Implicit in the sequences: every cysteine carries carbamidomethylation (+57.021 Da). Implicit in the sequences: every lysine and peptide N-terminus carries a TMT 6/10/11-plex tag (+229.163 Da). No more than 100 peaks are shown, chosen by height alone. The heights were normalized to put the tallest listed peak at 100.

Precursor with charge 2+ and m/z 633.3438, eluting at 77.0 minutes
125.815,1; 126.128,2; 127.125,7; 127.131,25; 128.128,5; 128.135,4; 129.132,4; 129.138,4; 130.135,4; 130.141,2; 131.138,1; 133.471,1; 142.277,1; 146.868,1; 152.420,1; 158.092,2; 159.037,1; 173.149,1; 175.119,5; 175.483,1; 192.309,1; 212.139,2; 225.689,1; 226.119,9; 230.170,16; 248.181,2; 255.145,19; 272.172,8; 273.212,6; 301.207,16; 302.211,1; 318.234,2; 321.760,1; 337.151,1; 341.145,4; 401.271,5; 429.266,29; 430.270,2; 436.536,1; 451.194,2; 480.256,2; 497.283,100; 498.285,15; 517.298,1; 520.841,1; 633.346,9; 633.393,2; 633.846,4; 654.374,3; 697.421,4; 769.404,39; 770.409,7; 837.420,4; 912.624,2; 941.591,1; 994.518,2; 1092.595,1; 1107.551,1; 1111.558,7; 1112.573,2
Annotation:
175.12: y1
272.17: y2
497.28: y4
837.42: y7
301.21: b1
429.27: b2
654.37: b4
769.40: b5
994.52: b7
158.09: y1-NH3
255.15: y2-NH3
480.26: y4-NH3
273.21: a1
401.27: a2
633.35: precursor^2
226.12: internal-QP
341.15: internal-PQD
230.17: tag ion
126.13: reporter
127.13: reporter
127.13: reporter
128.13: reporter
128.14: reporter
129.13: reporter
129.14: reporter
130.14: reporter
130.14: reporter
131.14: reporter
302.21: b1 M+1
430.27: b2 M+1
498.29: y4 M+1
633.85: precursor^2 M+1
770.41: b5 M+1
Peptide: AQPQDPQPR
Match probability: 0.99
Modified residues: only the fixed ones
Formula: C51[13C]4H89N16[15N]O17
Explained intensity: 90%
Cleavages seen: 6 of 8
Protein match: Plexin-B3 (PLXNB3, Q9ULL4)
Residues: 1063-1071
Organism: Homo sapiens

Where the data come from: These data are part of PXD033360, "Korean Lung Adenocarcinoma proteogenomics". Species sampled: Homo sapiens. The sample: material: lung tissue; clinical group: never-smoker lung adenocarcinoma without EGFR or ALK alteration; extract: tryptic peptides, high-pH reversed-phase fraction, global proteome; fraction: 15. For digestion, trypsin was used. Spectra from Q Exactive, fragmentation method HCD.